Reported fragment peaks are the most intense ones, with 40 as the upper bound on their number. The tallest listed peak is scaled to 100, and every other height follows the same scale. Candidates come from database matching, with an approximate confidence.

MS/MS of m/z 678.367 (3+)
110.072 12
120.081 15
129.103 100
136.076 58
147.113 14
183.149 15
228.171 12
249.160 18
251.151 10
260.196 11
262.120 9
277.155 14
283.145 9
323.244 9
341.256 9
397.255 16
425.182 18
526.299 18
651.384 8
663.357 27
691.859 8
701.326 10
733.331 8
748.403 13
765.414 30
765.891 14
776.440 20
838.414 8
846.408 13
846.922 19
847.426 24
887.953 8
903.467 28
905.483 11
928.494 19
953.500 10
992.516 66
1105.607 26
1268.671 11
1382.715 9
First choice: KVIYFNYLSELHEHLK
Probability correct: 0.99
Competing matches: none
Share of listed intensity explained: 84%
Backbone bonds with an ion: 13 of 15
Protein: Rho GTPase-activating protein 8 (ARHGAP8, P85298)
Taxon: Homo sapiens
Observed mass: 2032.079 Da
Order not shown by the fragments: K1-V2, Y4-F5
Peak identities: 147.113: y1, 260.196: y2, 397.255: y3, 526.299: y4, 663.357: y5, 776.440: y6, 905.483: y7, 992.516: y8, 1105.607: y9, 1268.671: y10, 1382.715: y11, 691.859: y11^2+, 846.922: y13^2+, 903.467: y14^2+, 228.171: b2, 341.256: b3, 651.384: b5, 928.494: b7, 129.103: y1-18, 838.414: y13-17^2+, 323.244: b3-18, 748.403: b6-17, 249.160: IY-28 internal, 251.151: LH internal, 262.120: FN internal, 277.155: IY internal, 425.182: YFN internal, 110.072: imm. H, 120.081: imm. F, 136.076: imm. Y, 847.426: y13^2+ isotope

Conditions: Material from Homo sapiens was analysed. The protease here was trypsin. For these spectra the fragmentation method was HCD.